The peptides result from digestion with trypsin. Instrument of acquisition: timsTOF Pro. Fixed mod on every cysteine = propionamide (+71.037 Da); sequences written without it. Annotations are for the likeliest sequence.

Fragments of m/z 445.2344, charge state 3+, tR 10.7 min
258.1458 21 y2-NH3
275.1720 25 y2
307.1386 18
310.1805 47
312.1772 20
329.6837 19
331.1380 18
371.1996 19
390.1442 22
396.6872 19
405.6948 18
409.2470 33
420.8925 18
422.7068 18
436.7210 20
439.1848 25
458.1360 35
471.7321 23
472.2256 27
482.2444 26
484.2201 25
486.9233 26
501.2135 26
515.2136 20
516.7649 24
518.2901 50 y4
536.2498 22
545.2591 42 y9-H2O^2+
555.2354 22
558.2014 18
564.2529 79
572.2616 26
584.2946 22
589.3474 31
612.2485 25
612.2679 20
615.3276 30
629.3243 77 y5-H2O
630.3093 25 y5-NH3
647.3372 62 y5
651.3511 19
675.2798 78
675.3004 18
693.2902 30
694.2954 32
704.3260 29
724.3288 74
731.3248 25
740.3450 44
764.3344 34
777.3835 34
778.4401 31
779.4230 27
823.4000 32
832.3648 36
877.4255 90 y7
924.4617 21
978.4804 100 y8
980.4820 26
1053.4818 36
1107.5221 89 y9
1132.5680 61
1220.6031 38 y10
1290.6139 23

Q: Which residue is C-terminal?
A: Lysine (K)

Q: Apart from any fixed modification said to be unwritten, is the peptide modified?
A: No, none to report.

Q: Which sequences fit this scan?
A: LLETTEEDKQK
Estimated confidence: 99%

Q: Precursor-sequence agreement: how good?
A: That is an error of +3.1 ppm, since the calculated m/z is 445.2330.

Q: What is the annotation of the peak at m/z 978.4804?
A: mz=978.4804; ion=y8; description=the last 8 residues (TTEEDKQK), charge 1+

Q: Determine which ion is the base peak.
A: The peak at m/z 978.4804 belongs to y8, i.e. the last 8 residues (TTEEDKQK), charge 1+.